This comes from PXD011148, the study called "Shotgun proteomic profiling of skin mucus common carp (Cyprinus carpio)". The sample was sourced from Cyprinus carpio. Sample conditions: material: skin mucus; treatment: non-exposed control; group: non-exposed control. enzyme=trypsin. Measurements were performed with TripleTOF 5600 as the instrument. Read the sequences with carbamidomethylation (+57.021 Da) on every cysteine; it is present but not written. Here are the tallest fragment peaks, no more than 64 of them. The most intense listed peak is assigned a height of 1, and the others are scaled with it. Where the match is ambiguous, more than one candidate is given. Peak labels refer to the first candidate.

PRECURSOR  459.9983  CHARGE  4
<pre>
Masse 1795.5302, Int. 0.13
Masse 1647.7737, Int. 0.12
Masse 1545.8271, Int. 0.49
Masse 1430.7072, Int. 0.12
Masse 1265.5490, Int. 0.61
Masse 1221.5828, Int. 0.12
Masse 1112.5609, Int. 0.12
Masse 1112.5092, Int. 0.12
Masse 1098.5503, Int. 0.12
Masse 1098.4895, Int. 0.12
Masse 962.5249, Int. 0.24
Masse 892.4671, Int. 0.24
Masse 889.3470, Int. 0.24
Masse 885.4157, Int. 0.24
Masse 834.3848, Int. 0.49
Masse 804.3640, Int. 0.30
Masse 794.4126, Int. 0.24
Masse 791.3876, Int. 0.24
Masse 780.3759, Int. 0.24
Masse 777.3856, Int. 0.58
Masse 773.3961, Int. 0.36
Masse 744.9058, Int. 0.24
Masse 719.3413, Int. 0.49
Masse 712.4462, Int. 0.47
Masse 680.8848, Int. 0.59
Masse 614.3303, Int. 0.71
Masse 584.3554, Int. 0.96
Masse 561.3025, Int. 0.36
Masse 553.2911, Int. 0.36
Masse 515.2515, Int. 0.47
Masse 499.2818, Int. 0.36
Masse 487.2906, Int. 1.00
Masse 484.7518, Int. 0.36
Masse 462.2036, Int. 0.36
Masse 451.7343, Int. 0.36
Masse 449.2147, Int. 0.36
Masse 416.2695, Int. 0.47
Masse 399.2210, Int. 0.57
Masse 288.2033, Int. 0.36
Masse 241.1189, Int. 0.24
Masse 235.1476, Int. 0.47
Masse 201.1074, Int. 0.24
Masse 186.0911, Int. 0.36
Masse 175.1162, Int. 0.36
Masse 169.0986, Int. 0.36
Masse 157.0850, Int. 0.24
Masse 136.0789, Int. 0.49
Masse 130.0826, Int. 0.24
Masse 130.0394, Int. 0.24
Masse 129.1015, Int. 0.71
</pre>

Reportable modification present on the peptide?
None to report.

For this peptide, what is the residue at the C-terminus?
Arginine, symbol R.

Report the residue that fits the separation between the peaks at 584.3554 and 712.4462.
gap=128.0908; residue=lysine (K); residue mass=128.0950

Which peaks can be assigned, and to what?
175.1162: y1 +R; 288.2033: y2 +I; 416.2695: y3 +Q; 487.2906: y4 +A; 584.3554: y5 +P; 712.4462: y6 +K; 744.9058: y13 2+; 1545.8271: y14 +G; 773.3961: y14 2+

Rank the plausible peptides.
YKGGAYVDRDKPAQIR
P(correct): 99%

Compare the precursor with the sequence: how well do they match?
Calculated m/z 459.9983 implies an error of -0.1 ppm.

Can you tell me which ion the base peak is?
Ion y4 is the peak at m/z 487.2906: the last 4 residues (AQIR), charge 1+.

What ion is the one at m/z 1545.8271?
m/z 1545.8271 represents y14, namely the last 14 residues (GGAYVDRDKPAQIR), charge 1+.

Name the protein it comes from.
T-complex protein 1 subunit delta (A0A8C1YEZ8), residues 18 to 33; number of other genes with the same peptide: 16.